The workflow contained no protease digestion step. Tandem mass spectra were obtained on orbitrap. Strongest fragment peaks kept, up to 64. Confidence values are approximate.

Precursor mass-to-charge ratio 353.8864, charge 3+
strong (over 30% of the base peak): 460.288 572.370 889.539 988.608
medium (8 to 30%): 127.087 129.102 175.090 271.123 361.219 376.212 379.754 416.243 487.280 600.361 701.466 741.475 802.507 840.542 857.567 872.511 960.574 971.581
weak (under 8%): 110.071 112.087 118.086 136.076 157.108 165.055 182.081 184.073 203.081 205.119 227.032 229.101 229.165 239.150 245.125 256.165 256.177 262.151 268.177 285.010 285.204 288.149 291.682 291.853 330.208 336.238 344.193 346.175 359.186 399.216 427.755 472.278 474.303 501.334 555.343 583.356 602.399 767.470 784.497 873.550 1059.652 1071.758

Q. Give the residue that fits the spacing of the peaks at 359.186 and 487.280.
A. The distance between the peaks is 128.094, which fits the residue mass of lysine (K), 128.095.

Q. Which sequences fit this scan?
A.
- AMRKLVRSV, strong

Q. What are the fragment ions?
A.
118.086 y1+ +V
205.119 y2+ +S
361.219 y3+ +R
460.288 y4+ +V
701.466 y6+ +KL
857.567 y7+ +R
988.608 y8+ +M
330.208 y8+++
359.186 b3+ +AMR
487.280 b4+ +K
600.361 b5+ +L
344.193 y3-NH3+
840.542 y7-NH3+
971.581 y8-NH3+
291.682 b5-H2O++
175.090 a2+
572.370 a5+
1059.652 prec+
256.177 internal-VR
285.204 internal-RK
288.149 internal-MR
416.243 internal-MRK
112.087 immonium R-NH3